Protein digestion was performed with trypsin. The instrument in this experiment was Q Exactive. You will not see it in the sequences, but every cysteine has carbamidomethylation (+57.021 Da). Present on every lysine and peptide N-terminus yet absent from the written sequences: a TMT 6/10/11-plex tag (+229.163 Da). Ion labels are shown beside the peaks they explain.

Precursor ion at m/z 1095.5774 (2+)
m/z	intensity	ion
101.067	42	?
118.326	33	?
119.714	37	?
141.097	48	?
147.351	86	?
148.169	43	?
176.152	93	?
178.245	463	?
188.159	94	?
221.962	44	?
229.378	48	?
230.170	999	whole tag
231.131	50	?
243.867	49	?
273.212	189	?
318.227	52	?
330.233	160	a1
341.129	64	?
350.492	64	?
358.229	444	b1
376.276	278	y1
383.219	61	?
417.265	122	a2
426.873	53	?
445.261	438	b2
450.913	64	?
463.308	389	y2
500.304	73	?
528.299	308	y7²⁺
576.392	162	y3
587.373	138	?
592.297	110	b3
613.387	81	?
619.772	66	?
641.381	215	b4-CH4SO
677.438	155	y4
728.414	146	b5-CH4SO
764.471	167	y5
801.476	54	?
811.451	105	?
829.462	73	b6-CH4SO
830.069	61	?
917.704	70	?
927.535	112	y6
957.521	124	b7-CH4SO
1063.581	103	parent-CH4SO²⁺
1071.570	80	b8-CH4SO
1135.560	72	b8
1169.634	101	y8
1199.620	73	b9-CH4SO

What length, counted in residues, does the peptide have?
15 residues in total.

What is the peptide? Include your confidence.
QSM(+15.99)ISTQNQYSTLSK
Assignment confidence: 99%
Alternatives: none in contention

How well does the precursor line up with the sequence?
Using the theoretical m/z of 1095.5775, one obtains an error of -0.1 ppm.

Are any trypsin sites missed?
None were missed.

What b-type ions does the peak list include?
b1, b2, b3 and b8.